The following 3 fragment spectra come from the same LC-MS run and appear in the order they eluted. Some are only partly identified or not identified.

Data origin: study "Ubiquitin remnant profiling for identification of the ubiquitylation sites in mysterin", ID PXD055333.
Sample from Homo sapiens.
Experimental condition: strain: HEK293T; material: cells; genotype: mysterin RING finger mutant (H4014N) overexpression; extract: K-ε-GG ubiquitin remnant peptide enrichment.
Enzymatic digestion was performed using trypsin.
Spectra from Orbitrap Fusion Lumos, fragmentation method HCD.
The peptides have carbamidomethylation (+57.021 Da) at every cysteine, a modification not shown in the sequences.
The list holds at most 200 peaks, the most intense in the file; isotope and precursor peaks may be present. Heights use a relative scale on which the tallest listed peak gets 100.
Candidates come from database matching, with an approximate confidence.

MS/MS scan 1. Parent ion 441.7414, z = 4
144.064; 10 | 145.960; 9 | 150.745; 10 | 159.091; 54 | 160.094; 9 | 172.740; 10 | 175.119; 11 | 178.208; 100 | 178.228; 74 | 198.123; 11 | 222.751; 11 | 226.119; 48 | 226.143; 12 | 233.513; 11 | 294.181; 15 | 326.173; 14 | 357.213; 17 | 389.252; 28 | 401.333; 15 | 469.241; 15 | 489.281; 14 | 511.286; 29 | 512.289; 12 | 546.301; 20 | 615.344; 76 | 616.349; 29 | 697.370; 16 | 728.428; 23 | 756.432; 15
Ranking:
1. KLDPGWNPQIPEK[GG]K: 0.85
Calculated mass: 1762.9366 Da
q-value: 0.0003
Organism: Homo sapiens
Interpreted peaks: 389.25 -> y2 | 615.34 -> y4 | 728.43 -> y5 | 357.21 -> b3 | 511.29 -> b5 | 697.37 -> b6 | 326.17 -> int(LDP) | 469.24 -> int(PEK[GG]) | 159.09 -> imm W | 160.09 -> imm W iso1 | 512.29 -> b5 iso1 | 616.35 -> y4 iso1

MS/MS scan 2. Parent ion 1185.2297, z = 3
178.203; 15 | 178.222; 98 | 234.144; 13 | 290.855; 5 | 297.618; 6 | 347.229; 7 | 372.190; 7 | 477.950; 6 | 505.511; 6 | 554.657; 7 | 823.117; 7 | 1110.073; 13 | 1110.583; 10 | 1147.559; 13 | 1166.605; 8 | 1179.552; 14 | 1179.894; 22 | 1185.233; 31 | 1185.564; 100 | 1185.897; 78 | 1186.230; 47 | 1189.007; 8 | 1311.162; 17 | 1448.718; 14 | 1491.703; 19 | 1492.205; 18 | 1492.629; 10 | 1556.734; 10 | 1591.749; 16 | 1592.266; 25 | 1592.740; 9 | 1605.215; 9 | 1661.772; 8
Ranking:
1. K[GG]EAESCDCLQGFQLTHSLGGGTGSGMGTLLISK: 0.30
2. K[GG]EAESCDCLQGFQLTHSLGGGTGSGMGTLLLSK: 0.30
The I/L forms fit the peaks equally well.
Interpreted peaks under the best match: 234.14 -> y2 | 347.23 -> y3 | 1110.07 -> y23++ | 1491.70 -> y29++ | 1591.75 -> y31++ | 372.19 -> b2 | 1179.55 -> prec-NH3+++ | 1185.23 -> prec+++ | 1110.58 -> y23++ iso1 | 1179.89 -> prec-NH3+++ iso1 | 1185.56 -> prec+++ iso1 | 1185.90 -> prec+++ iso2 | 1186.23 -> prec+++ iso3 | 1492.21 -> y29++ iso1

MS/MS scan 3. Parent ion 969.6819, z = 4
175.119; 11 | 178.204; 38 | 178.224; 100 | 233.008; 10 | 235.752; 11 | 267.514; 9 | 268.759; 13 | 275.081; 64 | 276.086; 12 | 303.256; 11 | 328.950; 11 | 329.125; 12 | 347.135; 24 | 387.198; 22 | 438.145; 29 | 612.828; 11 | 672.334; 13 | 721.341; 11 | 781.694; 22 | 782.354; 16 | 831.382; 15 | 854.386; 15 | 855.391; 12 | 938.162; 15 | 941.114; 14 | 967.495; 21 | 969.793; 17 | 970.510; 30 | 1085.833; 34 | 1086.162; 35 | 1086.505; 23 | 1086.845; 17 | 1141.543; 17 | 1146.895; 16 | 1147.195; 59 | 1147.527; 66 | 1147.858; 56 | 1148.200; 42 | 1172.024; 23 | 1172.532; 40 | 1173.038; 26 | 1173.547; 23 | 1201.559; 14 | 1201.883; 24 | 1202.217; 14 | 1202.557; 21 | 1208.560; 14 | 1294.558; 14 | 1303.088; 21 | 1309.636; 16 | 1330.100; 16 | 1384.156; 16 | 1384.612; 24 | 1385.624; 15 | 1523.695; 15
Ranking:
1. NCYPSPLNYYNFPK[GG]SCCTSVNEVICHGIPDR: 0.90
Calculated mass: 3874.6960 Da
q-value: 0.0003
Organism: Homo sapiens
Interpreted peaks: 175.12 -> y1 | 387.20 -> y3 | 854.39 -> y7 | 967.50 -> y8 | 1309.64 -> y11 | 1172.02 -> y19++ | 781.69 -> y19+++ | 275.08 -> b2 | 438.15 -> b3 | 672.33 -> int(PSPLNY) | 276.09 -> b2 iso1 | 855.39 -> y7 iso1 | 1172.53 -> y19++ iso1 | 1173.04 -> y19++ iso2 | 1173.55 -> y19++ iso3